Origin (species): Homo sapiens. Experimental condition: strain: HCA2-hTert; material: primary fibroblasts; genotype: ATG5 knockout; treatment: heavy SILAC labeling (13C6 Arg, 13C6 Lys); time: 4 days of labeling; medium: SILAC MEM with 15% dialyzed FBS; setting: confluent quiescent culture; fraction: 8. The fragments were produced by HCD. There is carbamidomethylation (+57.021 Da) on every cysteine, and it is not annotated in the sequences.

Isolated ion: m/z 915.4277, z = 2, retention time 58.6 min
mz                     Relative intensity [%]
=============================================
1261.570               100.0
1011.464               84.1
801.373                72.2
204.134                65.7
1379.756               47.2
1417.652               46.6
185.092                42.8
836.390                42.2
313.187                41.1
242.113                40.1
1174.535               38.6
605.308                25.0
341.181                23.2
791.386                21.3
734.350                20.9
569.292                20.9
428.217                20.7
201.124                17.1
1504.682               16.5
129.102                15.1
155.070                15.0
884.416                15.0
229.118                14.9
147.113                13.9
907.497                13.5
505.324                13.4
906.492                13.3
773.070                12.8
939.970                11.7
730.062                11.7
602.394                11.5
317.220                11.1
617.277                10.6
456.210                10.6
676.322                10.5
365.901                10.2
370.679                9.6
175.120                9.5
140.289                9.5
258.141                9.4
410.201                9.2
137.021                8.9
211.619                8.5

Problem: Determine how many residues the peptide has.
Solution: It contains 17 residues.

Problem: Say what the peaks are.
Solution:
- y1, 147.11
- y2, 204.13
- y3, 317.22
- y6, 605.31
- y7, 791.39
- y9, 1011.46
- y10, 1174.54
- y11, 1261.57
- y13, 1417.65
- y14, 1504.68
- y15^2+, 801.37
- b2, 229.12
- b6, 569.29
- y1-H2O, 129.10
- a2, 201.12
- internal PS, 185.09
- internal PSG, 242.11
- internal PSGV, 341.18
- internal PSGVS, 428.22

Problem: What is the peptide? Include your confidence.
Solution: IDPSGVSYGYWGCAIGK (0.99)

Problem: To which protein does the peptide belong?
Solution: Proteasome subunit alpha type-3 (PSMA3, P25788), residues 152 to 168.